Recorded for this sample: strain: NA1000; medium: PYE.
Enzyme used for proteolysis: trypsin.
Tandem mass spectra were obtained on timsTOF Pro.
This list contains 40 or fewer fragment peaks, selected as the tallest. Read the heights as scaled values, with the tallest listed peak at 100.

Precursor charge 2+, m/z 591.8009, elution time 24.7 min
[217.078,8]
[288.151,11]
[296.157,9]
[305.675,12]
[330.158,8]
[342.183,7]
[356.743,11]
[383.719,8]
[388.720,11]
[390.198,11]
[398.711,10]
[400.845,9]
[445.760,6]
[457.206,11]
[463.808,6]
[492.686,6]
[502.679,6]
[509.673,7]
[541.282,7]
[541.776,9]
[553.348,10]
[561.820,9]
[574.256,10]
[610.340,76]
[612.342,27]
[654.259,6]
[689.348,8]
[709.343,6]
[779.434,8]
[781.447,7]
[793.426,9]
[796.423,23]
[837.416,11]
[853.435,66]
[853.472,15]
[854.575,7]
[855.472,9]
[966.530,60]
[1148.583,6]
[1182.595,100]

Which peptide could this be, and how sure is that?
TDIGWGHQIR (99%)

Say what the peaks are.
217.078: b2
305.675: y5^2
390.198: y6-NH3^2
398.711: y6^2
541.282: y9^2
610.340: y5
796.423: y6
853.435: y7
966.530: y8
1182.595: parent

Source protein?
Peptide chain release factor 2 (prfB, B8GWM3), residues 310 to 319.

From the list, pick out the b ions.
b2.

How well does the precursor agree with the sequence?
-5.8 ppm, based on a calculated m/z of 591.8044.

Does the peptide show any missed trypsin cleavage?
The peptide contains none.